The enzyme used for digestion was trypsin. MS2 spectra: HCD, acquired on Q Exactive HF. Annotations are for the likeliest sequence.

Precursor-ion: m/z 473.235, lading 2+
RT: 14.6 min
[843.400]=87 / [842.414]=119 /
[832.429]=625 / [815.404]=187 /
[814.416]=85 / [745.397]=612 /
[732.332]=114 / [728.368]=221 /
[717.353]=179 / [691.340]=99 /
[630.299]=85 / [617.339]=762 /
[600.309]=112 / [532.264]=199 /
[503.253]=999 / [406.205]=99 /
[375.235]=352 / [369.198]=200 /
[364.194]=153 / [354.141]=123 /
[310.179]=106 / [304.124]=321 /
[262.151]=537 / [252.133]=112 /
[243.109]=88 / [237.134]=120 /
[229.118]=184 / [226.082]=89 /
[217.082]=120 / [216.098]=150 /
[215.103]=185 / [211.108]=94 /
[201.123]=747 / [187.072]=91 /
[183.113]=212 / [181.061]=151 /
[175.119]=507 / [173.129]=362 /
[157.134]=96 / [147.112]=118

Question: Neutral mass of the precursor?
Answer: Computed: 944.455 Da. Method: (m/z − 1.00728) × 2.

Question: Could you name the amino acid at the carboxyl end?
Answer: Arginine, written R.

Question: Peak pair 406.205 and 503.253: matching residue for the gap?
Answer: That is a gap of 97.048, so it matches proline (P) (residue mass 97.053).

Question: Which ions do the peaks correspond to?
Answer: 175.119 y1, 406.205 y4, 503.253 y5, 252.133 y5++, 717.353 y7, 229.118 b2, 211.108 b2-H2O, 310.179 b3-H2O, 201.123 a2

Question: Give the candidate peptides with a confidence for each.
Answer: EVVDPSSGR (0.98)
Probably co-isolated: LSQNQISR, 2+, precursor 473.26. Ions: 262.151 y2, 375.235 y3, 617.339 y5, 745.397 y6, 832.429 y7